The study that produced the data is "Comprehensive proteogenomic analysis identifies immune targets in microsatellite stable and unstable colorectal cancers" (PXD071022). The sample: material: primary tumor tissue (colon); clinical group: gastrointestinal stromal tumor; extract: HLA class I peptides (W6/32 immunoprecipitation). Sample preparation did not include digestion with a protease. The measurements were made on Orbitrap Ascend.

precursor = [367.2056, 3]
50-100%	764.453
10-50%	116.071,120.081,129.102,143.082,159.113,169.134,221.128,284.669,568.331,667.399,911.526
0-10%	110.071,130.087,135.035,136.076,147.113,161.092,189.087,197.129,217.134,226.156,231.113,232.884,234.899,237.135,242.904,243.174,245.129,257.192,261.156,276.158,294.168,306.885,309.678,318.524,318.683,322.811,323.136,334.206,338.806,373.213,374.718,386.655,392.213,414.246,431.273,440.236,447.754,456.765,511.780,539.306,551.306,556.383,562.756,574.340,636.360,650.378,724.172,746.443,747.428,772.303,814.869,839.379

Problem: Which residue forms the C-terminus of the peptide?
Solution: Lysine (K).

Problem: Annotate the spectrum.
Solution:
y1 147.113
y3 431.273
y4 568.331
y4 2+ 284.669
y5 667.399
y5 2+ 334.206
y6 764.453
y7 911.526
b2 189.087
y1-H2O 129.102
y1-NH3 130.087
y3-NH3 414.246
y4-NH3 551.306
y4-NH3 2+ 276.158
y5-NH3 650.378
y6-NH3 747.428
y7-NH3 2+ 447.754
a2 161.092
internal PV-CO 169.134
internal PV 197.129
internal FP-CO 217.134
internal VH 237.135
internal FP 245.129
internal HR 294.168
immonium H 110.071
immonium F 120.081

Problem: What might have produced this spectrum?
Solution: STFPVHRQK [almost certain]

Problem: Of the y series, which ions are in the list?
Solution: y1, y3, y4, y5, y6 and y7.

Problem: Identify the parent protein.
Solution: Intraflagellar transport protein 122 homolog (IFT122, Q9HBG6), residues 581 to 589.

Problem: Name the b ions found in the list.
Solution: b2.

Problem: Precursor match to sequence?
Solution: Since the calculated m/z is 367.2051, the error works out to +1.4 ppm.